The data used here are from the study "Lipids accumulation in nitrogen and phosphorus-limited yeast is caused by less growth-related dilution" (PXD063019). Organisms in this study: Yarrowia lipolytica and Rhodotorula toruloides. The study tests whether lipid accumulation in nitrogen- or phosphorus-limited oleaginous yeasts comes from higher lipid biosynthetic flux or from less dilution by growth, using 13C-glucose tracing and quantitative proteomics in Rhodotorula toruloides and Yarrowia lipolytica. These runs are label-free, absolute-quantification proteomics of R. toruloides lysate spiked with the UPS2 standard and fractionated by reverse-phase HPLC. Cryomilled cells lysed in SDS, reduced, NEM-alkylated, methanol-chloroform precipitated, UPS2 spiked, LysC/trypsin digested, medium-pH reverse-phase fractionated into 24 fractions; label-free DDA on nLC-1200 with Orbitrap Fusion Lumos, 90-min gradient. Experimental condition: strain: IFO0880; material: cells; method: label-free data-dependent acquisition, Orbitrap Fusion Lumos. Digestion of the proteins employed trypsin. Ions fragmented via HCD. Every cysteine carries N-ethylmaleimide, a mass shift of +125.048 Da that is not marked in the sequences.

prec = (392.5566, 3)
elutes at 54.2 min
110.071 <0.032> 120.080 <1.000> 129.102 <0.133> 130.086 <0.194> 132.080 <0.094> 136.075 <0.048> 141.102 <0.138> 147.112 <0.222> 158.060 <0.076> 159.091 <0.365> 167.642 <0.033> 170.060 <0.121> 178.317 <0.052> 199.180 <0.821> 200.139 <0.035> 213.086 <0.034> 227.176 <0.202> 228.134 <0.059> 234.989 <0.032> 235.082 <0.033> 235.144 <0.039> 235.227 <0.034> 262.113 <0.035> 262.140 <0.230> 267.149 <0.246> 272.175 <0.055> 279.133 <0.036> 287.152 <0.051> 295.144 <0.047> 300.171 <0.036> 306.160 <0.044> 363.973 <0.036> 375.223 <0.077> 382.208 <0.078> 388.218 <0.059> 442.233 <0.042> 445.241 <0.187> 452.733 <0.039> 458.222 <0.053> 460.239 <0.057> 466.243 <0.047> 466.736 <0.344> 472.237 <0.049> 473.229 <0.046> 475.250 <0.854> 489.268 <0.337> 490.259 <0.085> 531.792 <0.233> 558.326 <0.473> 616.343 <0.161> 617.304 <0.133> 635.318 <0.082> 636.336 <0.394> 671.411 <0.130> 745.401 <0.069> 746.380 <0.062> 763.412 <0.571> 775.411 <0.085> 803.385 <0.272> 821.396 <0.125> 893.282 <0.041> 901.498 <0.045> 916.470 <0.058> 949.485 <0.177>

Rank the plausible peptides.
- IIWFRPTDK	99%

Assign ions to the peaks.
Imm-F = 120.08 | y1-H2O = 129.10 | y1-NH3 = 130.09 | y1 = 147.11 | Imm-W = 159.09 | a2 = 199.18 | b2 = 227.18 | y2 = 262.14 | int(IW-CO) = 272.18 | int(IW) = 300.17 | y6²⁺ = 382.21 | y4-H2O = 442.23 | y4 = 460.24 | y7-H2O²⁺ = 466.24 | y7-NH3²⁺ = 466.74 | y7²⁺ = 475.25 | int(WFR) = 490.26 | y8²⁺ = 531.79 | y5 = 616.34 | y6-H2O = 745.40 | y6-NH3 = 746.38 | y6 = 763.41 | y7 = 949.49